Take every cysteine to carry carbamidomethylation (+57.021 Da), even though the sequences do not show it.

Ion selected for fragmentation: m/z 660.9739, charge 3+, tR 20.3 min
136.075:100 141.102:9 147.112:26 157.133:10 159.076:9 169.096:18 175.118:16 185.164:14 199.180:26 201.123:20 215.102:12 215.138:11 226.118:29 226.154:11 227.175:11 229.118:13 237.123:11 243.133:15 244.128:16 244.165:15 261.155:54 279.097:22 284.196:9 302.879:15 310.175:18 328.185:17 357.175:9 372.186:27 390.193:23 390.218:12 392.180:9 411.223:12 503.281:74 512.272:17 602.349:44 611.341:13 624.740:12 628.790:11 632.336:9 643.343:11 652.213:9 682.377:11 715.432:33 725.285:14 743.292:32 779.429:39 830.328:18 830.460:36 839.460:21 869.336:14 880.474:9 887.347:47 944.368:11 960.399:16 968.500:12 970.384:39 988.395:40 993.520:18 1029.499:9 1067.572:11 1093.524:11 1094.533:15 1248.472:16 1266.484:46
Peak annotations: Y immonium (136.075), y1 (147.112), internal-GT (159.076), internal-DL-28 (201.123), a2 (215.102), internal-LE-28 (215.138), internal-DL (229.118), internal-LE (243.133), y2-17 (244.128), y2 (261.155), internal-YD (279.097), internal-DLV (328.185), internal-LEN (357.175), y3-18 (372.186), y3 (390.193), internal-YDL (392.180), y4 (503.281), y5 (602.349), b11-18^2 (624.740), y6 (715.432), b6-18 (725.285), b6 (743.292), b7 (830.328), y7 (830.460), b8-18 (869.336), b8 (887.347), a9 (960.399), b9-18 (970.384), b9 (988.395), y8 (993.520), b11-18 (1248.472), b11 (1266.484)
Rank 1: (+42.01)-EADRNDSGTYDLVLENK
Confidence: about even
Observed mass: 1979.900 Da

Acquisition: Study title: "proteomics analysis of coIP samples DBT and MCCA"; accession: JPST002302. The sample material stems from Mus musculus. Co-immunoprecipitation proteomics from mouse hearts to examine interaction partners of BCKDH complex component DBT and of MCCA in wild type versus mitolnc-deficient mice. Specific antibody pull-downs are compared with IgG control pull-downs, with three biological replicates per group, each analysed as several runs. Experimental condition: genotype: wild type; treatment: anti-MCCA antibody pull-down. For digestion, trypsin was used. Fragmentation by HCD; spectra measured on Q Exactive.